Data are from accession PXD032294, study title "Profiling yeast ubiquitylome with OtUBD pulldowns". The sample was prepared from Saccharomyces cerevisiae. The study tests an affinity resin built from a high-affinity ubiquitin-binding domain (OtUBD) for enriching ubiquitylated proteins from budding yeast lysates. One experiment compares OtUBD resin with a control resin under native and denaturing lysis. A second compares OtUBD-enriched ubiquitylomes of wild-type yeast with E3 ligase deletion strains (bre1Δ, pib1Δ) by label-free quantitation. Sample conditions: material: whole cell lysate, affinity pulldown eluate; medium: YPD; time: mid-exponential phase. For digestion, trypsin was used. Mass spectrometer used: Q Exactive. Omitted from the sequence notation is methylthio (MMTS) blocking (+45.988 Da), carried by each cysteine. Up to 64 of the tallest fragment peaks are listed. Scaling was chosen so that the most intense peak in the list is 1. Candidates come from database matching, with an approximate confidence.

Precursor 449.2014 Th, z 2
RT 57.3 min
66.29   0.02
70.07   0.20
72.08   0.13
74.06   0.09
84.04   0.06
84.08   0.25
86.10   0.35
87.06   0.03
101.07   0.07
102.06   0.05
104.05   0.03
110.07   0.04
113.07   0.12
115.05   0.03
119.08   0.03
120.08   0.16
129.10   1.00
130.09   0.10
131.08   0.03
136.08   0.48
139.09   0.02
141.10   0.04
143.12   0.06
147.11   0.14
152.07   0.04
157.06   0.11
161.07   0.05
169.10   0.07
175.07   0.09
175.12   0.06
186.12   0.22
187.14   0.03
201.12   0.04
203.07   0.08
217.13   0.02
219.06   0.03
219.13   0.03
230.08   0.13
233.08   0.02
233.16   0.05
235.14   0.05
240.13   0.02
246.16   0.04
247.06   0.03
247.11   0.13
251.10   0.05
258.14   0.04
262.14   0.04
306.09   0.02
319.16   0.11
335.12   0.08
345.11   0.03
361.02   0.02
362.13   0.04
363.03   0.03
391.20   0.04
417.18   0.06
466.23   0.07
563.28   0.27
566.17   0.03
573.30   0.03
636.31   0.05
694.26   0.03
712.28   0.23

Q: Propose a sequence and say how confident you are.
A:
1. GKCPFGDK	99%

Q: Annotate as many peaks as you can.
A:
70.07  immonium P
84.08  immonium K-NH3
120.08  immonium F
129.10  y1-H2O
130.09  y1-NH3
147.11  y1
169.10  b2-NH3
186.12  b2
262.14  y2
319.16  y3
335.12  b3
417.18  PFGD internal
466.23  y4
563.28  y5
694.26  y6-H2O
712.28  y6

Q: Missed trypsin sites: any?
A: 1, namely after K2.

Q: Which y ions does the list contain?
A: y1, y2, y3, y4, y5 and y6.

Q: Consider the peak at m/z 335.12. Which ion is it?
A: The peak at m/z 335.12 belongs to b3, i.e. the first 3 residues (GKC), charge 1+.